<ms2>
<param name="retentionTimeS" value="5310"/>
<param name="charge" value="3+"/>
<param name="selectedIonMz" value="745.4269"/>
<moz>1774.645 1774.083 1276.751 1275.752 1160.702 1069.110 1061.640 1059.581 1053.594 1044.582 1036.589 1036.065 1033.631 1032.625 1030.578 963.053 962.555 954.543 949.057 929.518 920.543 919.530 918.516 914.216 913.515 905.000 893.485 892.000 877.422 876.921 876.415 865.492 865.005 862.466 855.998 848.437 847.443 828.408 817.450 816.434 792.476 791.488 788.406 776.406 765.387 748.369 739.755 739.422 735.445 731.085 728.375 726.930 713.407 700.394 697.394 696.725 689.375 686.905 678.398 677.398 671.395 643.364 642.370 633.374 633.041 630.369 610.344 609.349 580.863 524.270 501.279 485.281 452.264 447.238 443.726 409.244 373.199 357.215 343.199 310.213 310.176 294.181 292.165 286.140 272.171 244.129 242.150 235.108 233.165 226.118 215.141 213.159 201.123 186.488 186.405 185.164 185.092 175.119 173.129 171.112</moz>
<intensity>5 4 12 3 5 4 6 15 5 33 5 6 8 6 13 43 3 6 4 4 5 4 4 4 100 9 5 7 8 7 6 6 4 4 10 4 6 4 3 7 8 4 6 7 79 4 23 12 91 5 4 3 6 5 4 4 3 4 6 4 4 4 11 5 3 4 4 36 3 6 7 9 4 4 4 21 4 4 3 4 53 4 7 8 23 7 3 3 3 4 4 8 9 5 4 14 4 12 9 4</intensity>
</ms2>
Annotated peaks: 310.176: y2, 409.244: y3, 524.270: y4, 862.466: y7, 671.395: y11(2+), 892.000: y15(2+), 1069.110: y18(2+), 452.264: b4, 765.387: b7, 893.485: b8, 447.238: b8(2+), 630.369: b11(2+), 686.905: b12(2+), 855.998: b15(2+), 913.515: b16(2+), 963.053: b17(2+), 1044.582: b18(2+), 292.165: y2-18, 748.369: b7-17, 678.398: b12-17(2+), 905.000: b16-17(2+), 954.543: b17-17(2+), 1036.065: b18-17(2+), 865.492: a8, 739.422: precursor-18(3+), 739.755: precursor-17(3+), 242.150: int LQ, 244.129: int DK
Peptide call: PPTRPTDKPLRLPLQDVYK (high, 99%)
Elemental formula: C102H168N28O28; Precursor mass error: +0.3 ppm; Explained intensity: 47%; Bonds covered: 10 of 18; Termini: one end was not made by the enzyme; Order not shown by the fragments: P2-R4, P5-D7, P9-R11, P13-Q15

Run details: Derived from Homo sapiens. Conditions of this sample: strain: HEK293; material: cell lysate; extract: GFP-Trap affinity pull-down. The protease used was trypsin. Data were collected with HCD fragmentation on Q Exactive HF-X.